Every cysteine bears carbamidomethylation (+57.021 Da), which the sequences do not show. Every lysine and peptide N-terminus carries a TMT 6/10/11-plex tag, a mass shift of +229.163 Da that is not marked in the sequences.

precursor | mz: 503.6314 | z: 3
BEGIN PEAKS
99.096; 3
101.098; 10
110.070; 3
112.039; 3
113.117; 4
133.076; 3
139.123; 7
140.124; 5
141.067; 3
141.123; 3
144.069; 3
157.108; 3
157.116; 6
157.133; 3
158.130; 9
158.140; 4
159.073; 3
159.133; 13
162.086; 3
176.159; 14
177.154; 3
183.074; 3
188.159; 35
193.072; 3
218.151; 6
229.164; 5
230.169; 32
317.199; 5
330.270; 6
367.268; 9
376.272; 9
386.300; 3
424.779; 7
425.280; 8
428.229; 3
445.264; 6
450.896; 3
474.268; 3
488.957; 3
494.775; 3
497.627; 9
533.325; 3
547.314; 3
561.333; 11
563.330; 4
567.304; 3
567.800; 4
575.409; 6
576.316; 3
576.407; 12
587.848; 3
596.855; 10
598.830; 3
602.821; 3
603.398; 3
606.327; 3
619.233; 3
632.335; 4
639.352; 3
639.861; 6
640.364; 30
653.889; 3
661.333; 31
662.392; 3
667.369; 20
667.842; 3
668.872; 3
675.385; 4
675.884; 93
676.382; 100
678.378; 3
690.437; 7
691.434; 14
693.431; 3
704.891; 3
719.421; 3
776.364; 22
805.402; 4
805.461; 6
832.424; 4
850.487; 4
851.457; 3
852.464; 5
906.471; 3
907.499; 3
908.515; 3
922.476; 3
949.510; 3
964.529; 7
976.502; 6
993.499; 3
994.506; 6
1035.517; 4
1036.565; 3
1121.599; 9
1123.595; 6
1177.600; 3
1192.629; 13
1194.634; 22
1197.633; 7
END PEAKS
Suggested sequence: SAGTDDKK - 98%
Mods: only the fixed ones | Precursor mass error: -6.0 ppm | Bonds covered: 6 of 7 | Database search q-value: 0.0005 | Protein match: Putative Co-chaperone protein hscB like protein (HaLaN_13109, A0A699ZBL7) | Measured neutral mass: 1507.872 Da | Residues whose order the peaks leave open: T4-D5
Marked peaks:
- 230.169: whole tag
- 317.199: b1
- 367.268: y2²⁺
- 376.272: y1
- 424.779: y3²⁺
- 425.280: y3²⁺ M+1
- 445.264: b3
- 497.627: precursor-H2O³⁺
- 561.333: y6²⁺
- 567.304: b7²⁺
- 587.848: y7-H2O²⁺
- 596.855: y7²⁺
- 661.333: b5
- 776.364: b6

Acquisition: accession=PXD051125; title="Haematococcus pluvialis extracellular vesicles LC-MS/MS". Experimental condition: organism: Haematococcus pluvialis; material: extracellular vesicles from culture medium; treatment: high light (350 µmol/m2/s) and sodium acetate (45 mM) stress; extract: exosome protein extraction kit, tryptic peptides; method: TMT labelling, HPLC fractionation, LC-MS/MS. enzyme=trypsin.